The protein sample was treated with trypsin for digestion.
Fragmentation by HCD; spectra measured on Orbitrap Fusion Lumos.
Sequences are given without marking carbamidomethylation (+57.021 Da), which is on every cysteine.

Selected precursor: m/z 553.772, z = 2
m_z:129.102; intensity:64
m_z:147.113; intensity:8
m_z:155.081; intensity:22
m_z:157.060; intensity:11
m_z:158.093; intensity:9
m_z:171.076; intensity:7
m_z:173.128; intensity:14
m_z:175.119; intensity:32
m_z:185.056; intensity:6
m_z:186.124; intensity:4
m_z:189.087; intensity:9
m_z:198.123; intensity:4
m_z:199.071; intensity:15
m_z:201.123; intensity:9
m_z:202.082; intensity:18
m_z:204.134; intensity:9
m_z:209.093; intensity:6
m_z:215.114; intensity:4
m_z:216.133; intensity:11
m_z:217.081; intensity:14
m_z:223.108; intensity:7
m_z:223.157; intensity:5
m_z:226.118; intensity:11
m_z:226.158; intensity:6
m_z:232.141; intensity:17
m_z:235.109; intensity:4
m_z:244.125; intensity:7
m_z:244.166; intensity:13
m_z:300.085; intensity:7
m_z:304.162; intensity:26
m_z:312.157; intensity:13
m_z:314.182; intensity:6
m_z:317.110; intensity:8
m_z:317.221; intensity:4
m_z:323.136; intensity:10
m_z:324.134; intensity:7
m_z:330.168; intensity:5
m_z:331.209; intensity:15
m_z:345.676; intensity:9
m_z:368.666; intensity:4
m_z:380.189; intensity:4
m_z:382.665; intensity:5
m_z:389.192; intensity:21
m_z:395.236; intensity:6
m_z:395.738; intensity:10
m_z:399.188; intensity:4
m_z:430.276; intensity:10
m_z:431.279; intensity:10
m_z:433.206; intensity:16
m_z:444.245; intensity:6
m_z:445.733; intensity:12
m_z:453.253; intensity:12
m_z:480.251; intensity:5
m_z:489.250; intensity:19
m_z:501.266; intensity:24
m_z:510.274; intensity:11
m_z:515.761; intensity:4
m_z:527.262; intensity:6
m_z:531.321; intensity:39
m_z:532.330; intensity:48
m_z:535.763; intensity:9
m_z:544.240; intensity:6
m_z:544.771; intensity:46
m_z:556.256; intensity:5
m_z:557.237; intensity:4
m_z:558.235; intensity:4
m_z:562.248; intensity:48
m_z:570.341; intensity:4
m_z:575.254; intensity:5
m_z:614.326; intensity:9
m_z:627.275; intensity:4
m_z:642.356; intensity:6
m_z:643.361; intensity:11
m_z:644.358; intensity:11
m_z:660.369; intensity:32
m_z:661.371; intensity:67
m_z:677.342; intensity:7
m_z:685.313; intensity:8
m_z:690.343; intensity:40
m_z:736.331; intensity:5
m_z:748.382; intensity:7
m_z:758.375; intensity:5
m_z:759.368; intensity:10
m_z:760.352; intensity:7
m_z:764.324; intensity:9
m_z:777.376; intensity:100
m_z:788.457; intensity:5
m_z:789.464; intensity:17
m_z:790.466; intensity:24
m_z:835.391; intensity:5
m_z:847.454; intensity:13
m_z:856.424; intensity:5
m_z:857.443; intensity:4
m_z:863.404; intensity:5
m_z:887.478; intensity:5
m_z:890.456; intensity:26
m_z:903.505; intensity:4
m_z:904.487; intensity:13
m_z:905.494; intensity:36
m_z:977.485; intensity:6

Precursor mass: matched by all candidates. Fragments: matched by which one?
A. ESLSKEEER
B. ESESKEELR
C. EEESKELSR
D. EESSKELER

Select A (ESLSKEEER). Matched ions (b and y): 14 for A, 6 for B, 3 for C and 4 for D.

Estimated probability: 0.99
Interpreted peaks:
175.119: y1
304.162: y2
433.206: y3
562.248: y4
690.343: y5
345.676: y5 2+
777.376: y6
389.192: y6 2+
890.456: y7
445.733: y7 2+
977.485: y8
489.250: y8 2+
217.081: b2
330.168: b3
158.093: y1-NH3
544.240: y4-H2O
759.368: y6-H2O
760.352: y6-NH3
380.189: y6-H2O 2+
199.071: b2-H2O
312.157: b3-H2O
399.188: b4-H2O
189.087: a2
544.771: p-H2O 2+
Further peaks fit a co-eluting peptide: SNDKETVVGR (2+, m/z 552.79): b2 202.082, y2 232.141, b3 317.110, y3 331.209, y4 430.276, y6 660.369